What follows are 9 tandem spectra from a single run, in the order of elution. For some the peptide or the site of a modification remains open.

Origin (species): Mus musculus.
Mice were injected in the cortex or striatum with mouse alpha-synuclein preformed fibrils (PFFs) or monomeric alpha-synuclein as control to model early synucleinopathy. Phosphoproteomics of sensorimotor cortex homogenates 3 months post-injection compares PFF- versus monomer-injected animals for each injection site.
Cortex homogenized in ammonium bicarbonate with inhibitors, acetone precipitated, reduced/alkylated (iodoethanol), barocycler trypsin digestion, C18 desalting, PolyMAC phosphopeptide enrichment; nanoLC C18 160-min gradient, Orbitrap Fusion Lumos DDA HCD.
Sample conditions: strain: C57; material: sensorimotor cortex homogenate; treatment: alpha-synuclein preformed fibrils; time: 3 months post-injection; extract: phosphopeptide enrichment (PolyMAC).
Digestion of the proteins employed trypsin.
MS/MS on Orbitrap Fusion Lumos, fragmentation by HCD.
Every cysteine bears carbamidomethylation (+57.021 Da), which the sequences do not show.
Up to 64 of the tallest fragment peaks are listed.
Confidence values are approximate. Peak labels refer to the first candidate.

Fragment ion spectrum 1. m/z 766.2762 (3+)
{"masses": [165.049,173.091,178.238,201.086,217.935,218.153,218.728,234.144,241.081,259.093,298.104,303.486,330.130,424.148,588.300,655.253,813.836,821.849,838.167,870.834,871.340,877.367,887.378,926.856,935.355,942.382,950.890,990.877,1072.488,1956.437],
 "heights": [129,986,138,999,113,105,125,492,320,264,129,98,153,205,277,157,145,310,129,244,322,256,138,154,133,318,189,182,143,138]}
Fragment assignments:
- 234.144: y2 +SK
- 588.300: y5 +PQE
- 201.086: b2 +AE
- 330.130: b3 +E
- 1072.488: y10-H3PO4
- 870.834: y16-H3PO4²⁺
- 935.355: y17-H3PO4²⁺
- 173.091: a2
- 241.081: EE-H2O internal
- 259.093: EE internal
- 871.340: y16-H3PO4²⁺ 13C
Call: AEEEGGS[+79.9663]EEEGSDRS[+79.9663]PQESK 0.60; AEEEGGS[+79.9663]EEEGS[+79.9663]DRSPQESK 0.15; AEEEGGSEEEGS[+79.9663]DRS[+79.9663]PQESK 0.15
The site of the modification is ambiguous.
Organism: Mus musculus
Measured neutral mass: 2295.807 Da

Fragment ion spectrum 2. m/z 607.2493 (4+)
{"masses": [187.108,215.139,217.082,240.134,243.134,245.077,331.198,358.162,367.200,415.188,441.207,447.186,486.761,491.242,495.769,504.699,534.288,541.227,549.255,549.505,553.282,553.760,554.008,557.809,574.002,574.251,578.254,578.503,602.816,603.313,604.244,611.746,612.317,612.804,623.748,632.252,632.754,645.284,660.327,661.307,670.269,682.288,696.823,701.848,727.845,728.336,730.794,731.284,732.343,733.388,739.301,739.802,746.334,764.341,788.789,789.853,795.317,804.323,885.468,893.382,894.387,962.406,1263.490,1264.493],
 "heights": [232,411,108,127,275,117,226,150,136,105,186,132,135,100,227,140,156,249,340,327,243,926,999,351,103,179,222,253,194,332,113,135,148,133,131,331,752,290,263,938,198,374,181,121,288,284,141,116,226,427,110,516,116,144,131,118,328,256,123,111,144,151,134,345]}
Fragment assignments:
- 733.388: y6
- 367.200: y6²⁺
- 495.769: y8²⁺ +EK
- 553.282: y9²⁺ +D
- 602.816: y10²⁺ +V
- 660.327: y11²⁺ +D
- 486.761: y8-H2O²⁺
- 701.848: y12-H3PO4²⁺
- 541.227: b5-H2O
- 670.269: b6-H2O
Call: EGKEDEAS[+79.9663]T[+79.9663]DVDEKPKETMK 0.90
Molecular formula: C92H154N24O46P2S
Monoisotopic mass: 2424.9645 Da
Bond coverage: 5 of 19
Organism: Mus musculus
Measured neutral mass: 2424.968 Da

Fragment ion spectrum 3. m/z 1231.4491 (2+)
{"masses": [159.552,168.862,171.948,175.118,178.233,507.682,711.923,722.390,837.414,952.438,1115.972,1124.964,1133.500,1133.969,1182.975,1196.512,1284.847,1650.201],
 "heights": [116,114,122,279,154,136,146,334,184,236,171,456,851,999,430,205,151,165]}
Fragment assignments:
- 175.118: y1 +R
- 722.390: y5
- 837.414: y6 +D
- 952.438: y7 +D
- 1196.512: y9 +ED
Call: KS[+79.9663]LDS[+79.9663]DESEDEDDDYQQKR 0.35; KSLDS[+79.9663]DES[+79.9663]EDEDDDYQQKR 0.30; KS[+79.9663]LDSDES[+79.9663]EDEDDDYQQKR 0.25
The site of the modification is ambiguous.
Organism: Mus musculus
Measured neutral mass: 2460.884 Da

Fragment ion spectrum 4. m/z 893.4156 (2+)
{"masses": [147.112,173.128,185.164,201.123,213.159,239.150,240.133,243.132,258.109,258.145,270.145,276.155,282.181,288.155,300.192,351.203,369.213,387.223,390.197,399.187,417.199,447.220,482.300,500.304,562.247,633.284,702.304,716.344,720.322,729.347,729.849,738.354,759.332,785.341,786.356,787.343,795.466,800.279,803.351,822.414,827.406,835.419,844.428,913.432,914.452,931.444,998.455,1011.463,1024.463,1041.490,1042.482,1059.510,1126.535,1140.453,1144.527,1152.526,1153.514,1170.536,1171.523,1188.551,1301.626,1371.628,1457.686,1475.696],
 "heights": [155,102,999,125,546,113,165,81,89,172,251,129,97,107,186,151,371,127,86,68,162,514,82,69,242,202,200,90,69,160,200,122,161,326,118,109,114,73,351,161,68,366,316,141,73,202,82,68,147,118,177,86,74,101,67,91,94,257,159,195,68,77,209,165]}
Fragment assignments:
- 147.112: y1 +K
- 276.155: y2 +E
- 390.197: y3 +N
- 447.220: y4 +G
- 562.247: y5 +D
- 633.284: y6 +A
- 800.279: y7 +S[+79.9663]
- 787.343: y14²⁺
- 213.159: b2 +VI
- 300.192: b3 +S
- 387.223: b4 +S
- 500.304: b5 +I
- 258.145: y2-H2O
- 702.304: y7-H3PO4
- 803.351: y8-H3PO4
- 931.444: y9-H3PO4
- 1059.510: y10-H3PO4
- 1140.453: y10-NH3
- 1188.551: y11-H3PO4
- 1301.626: y12-H3PO4
- 1475.696: y14-H3PO4
- 738.354: y14-H3PO4²⁺
- 282.181: b3-H2O
- 369.213: b4-H2O
- 482.300: b5-H2O
- 185.164: a2
- 844.428: precursor-H3PO4²⁺
- 173.128: IS-CO internal
- 201.123: IS internal
- 243.132: IE internal
- 258.109: EQ internal
- 270.145: ISS-H2O internal
- 288.155: ISS internal
- 417.199: SSIE internal
Call: VISSIEQKTS[+79.9663]ADGNEK 0.95
Molecular formula: C70H121N20O32P
Monoisotopic mass: 1784.8193 Da
Bond coverage: 11 of 15
Organism: Mus musculus
Measured neutral mass: 1784.817 Da

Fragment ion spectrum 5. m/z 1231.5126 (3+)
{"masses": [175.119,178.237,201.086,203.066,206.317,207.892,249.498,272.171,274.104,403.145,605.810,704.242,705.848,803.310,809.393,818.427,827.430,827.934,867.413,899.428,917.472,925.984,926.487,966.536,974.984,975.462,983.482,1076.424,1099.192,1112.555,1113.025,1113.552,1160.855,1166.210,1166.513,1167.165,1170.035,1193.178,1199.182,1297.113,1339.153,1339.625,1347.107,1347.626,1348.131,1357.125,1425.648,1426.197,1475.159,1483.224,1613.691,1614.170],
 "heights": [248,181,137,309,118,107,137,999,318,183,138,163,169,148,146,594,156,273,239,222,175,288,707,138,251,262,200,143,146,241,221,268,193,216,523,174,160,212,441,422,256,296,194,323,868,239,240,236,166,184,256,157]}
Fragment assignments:
- 175.119: y1 +R
- 272.171: y2 +P
- 867.413: y14²⁺
- 974.984: y16²⁺ +SK
- 203.066: b2 +SD
- 274.104: b3 +A
- 403.145: b4 +E
- 704.242: b7 +EDG
- 803.310: b8 +V
- 917.472: y7-H2O
- 605.810: y10-H3PO4²⁺
- 705.848: y12-H3PO4²⁺
- 818.427: y14-H3PO4²⁺
- 925.984: y16-H3PO4²⁺
- 1112.555: y19-H3PO4²⁺
Call: SDAEEDGVTGS[+79.9663]QDEEDSKPKAEEDEILNRS[+79.9663]PR 0.65; SDAEEDGVT[+79.9663]GSQDEEDSKPKAEEDEILNRS[+79.9663]PR 0.25
The site of the modification is ambiguous.
Organism: Mus musculus
Measured neutral mass: 3691.516 Da

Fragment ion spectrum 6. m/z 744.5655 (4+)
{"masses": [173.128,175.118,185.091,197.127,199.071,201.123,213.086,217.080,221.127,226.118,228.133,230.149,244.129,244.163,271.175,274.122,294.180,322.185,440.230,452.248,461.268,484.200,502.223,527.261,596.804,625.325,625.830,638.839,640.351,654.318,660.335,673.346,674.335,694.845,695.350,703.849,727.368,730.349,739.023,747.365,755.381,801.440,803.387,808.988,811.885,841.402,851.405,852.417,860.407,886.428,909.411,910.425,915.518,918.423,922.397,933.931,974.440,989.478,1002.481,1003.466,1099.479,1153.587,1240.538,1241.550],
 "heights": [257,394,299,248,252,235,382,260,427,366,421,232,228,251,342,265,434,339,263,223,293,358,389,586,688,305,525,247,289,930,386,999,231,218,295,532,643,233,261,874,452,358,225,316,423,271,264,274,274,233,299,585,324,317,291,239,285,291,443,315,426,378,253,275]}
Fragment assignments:
- 294.180: y2 +FK
- 452.248: y4 +SA
- 596.804: y12²⁺
- 654.318: y13²⁺ +D
- 703.849: y14²⁺ +V
- 747.365: y15²⁺ +S
- 811.885: y16²⁺ +E
- 933.931: y18²⁺ +DE
- 274.122: b2 +IC
- 694.845: y14-H2O²⁺
- 803.387: y16-NH3²⁺
- 1099.479: y21-H3PO4²⁺
- 695.350: y14-H2O²⁺ 13C
Call: ICDYKS[+79.9663]FDDEESVDGNRPSSAASAFK 0.55; ICDY[+79.9663]KSFDDEESVDGNRPSSAASAFK 0.35
The site of the modification is ambiguous.
Organism: Mus musculus
Measured neutral mass: 2974.233 Da

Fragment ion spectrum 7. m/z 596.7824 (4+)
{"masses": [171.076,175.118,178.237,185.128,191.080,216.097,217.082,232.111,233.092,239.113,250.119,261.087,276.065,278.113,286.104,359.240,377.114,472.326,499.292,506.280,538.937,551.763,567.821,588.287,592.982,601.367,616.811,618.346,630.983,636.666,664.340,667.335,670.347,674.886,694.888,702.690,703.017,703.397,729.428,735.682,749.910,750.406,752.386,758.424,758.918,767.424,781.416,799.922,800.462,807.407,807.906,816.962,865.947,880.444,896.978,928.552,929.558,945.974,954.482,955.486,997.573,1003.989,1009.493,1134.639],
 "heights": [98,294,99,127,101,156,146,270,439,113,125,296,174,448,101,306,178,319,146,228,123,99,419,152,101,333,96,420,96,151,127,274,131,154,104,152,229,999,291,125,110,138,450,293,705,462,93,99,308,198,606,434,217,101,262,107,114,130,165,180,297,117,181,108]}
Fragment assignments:
- 175.118: y1 +R
- 359.240: y3 +LA
- 472.326: y4 +I
- 601.367: y5 +E
- 729.428: y6 +Q
- 800.462: y7 +A
- 928.552: y8 +K
- 616.811: y10²⁺ +HS[+79.9663]
- 667.335: y11²⁺ +T
- 752.386: y13²⁺ +GL
- 865.947: y15²⁺ +VQ
- 945.974: y16²⁺ +C
- 630.983: y16³⁺
- 278.113: b2 +YN
- 997.573: y9-H3PO4
- 499.292: y9-H3PO4²⁺
- 1134.639: y10-H3PO4
- 567.821: y10-H3PO4²⁺
- 618.346: y11-H3PO4²⁺
- 674.886: y12-H3PO4²⁺
- 703.397: y13-H3PO4²⁺
- 767.424: y14-H3PO4²⁺
- 807.407: y14-H2O²⁺
- 807.906: y14-NH3²⁺
- 816.962: y15-H3PO4²⁺
- 896.978: y16-H3PO4²⁺
- 954.482: y17-H3PO4²⁺
- 261.087: b2-NH3
- 250.119: a2
- 185.128: LA internal
- 216.097: NT internal
- 217.082: TD internal
- 239.113: TH internal
- 276.065: DC internal
- 377.114: TDC internal
- 929.558: y8 13C
Call: YNTDCVQGLTHS[+79.9663]KAQEILAR 0.99
Molecular formula: C97H159N30O36PS
Monoisotopic mass: 2383.0992 Da
Bond coverage: 13 of 19
Organism: Mus musculus
Measured neutral mass: 2383.100 Da

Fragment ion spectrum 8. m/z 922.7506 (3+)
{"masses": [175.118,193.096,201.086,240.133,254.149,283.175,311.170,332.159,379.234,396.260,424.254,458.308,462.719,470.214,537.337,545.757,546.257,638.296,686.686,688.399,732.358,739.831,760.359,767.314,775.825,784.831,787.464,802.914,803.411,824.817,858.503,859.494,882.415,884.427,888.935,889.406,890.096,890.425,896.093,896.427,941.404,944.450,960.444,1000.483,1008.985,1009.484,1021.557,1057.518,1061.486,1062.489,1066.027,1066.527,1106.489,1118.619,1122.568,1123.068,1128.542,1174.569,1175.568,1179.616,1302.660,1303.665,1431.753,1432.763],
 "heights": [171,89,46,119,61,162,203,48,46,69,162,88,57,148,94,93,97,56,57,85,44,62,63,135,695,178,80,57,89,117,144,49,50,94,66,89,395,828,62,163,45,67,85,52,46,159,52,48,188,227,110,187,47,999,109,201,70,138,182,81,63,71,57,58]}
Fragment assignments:
- 175.118: y1 +R
- 458.308: y4 +AIV
- 688.399: y6 +TE
- 787.464: y7 +V
- 858.503: y8 +A
- 1021.557: y9 +Y
- 1118.619: y10 +P
- 462.719: b7²⁺
- 824.817: b13²⁺
- 545.757: b9-H3PO4²⁺
- 638.296: b11-H3PO4²⁺
- 775.825: b13-H3PO4²⁺
- 941.404: b16-H3PO4²⁺
- 193.096: a2
- 890.096: precursor-H3PO4³⁺
- 332.159: PYA internal
- 546.257: b9-H3PO4²⁺ 13C
- 890.425: precursor-H3PO4³⁺ 13C
Call: GYFEDRRPS[+79.9663]ANCDPYAVTEAIVR 0.99
Molecular formula: C116H177N34O41PS
Monoisotopic mass: 2765.2269 Da
Bond coverage: 8 of 22
Measured neutral mass: 2765.230 Da

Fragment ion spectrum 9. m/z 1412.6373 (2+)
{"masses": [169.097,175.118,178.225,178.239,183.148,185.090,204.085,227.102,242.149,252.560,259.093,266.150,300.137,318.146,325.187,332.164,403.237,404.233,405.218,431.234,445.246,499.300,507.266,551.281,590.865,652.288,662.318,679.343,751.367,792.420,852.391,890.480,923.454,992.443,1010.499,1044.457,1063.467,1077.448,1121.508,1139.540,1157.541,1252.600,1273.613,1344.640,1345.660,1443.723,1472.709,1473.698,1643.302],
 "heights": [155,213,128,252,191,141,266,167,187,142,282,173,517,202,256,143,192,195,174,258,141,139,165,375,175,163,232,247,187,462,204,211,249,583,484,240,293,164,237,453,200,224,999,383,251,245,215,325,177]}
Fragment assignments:
- 551.281: y4
- 679.343: y5 +Q
- 792.420: y6 +I
- 923.454: y7 +M
- 1010.499: y8 +S
- 1139.540: y9 +E
- 1252.600: y10 +L
- 318.146: b3 +VSM
- 431.234: b4 +I
- 405.218: y3-NH3
- 662.318: y5-NH3
- 1121.508: y9-H2O
- 169.097: b2-H2O
- 300.137: b3-H2O
- 403.237: a4
- 332.164: SMI internal
- 445.246: SMIL internal
Call: VSMILQS[+79.9663]PAFCEELESMIQEQFK 0.90
Molecular formula: C120H191N28O42PS3
Monoisotopic mass: 2823.2570 Da
Bond coverage: 9 of 22
Organism: Mus musculus
Measured neutral mass: 2823.260 Da